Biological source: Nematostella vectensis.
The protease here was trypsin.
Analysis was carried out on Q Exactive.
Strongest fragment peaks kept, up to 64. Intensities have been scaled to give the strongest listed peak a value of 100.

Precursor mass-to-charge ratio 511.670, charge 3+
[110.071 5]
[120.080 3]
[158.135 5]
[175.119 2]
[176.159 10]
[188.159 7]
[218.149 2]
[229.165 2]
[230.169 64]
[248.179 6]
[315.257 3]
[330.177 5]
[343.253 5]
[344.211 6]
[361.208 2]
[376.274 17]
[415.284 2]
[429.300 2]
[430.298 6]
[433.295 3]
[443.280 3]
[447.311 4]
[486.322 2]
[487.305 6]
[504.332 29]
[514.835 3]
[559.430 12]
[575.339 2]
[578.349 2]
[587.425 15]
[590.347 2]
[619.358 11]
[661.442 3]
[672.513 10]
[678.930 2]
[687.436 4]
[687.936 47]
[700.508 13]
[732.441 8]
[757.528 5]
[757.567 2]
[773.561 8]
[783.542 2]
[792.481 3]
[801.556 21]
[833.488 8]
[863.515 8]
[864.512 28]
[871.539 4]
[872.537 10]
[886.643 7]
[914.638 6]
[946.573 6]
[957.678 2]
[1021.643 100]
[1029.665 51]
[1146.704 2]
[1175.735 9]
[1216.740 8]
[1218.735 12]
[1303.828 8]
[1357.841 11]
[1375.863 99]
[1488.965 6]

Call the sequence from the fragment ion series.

The neutral mass of the precursor (m/z 511.670, 3+) is 1531.988 Da.

y ions, from the C-terminus, starting at water plus a proton (19.018):
y1 376.274: +357.256 = K(+229.16)
y2 504.332: +128.058 = Q
y3 619.358: +115.026 = D
y4 732.441: +113.083 = L/I
y5 833.488: +101.047 = T
y6 946.573: +113.085 = L/I
Delta mass, final y ion to intact peptide (MH+): 586.42 = K(+229.16) with the terminal +229.16

b ladder (N-terminus first), start = proton (1.007):
b1 587.425: +586.418 = K(+229.16) with the terminal +229.16
b2 700.508: +113.083 = L/I
b3 801.556: +101.048 = T
b4 914.638: +113.082 = L/I
b5 1029.665: +115.027 = D
MH+ - H2O - last b ion: 485.32 = maybe K(+229.16) + Q; order not shown

The match is the peptide [+229.1629]-K[+229.1629]LTLDQK[+229.1629]. Its calculated mass is 1531.991 Da. Note that the steps do not separate L from I.

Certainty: very strong
Annotation: 230.17 is intact tag, 376.27 is y1, 486.32 is y2-H2O, 487.31 is y2-NH3, 504.33 is y2, 559.43 is a1, 587.43 is b1, 619.36 is y3, 672.51 is a2, 700.51 is b2, 732.44 is y4, 773.56 is a3, 783.54 is b3-H2O, 801.56 is b3, 833.49 is y5, 886.64 is a4, 914.64 is b4, 946.57 is y6, 1029.67 is b5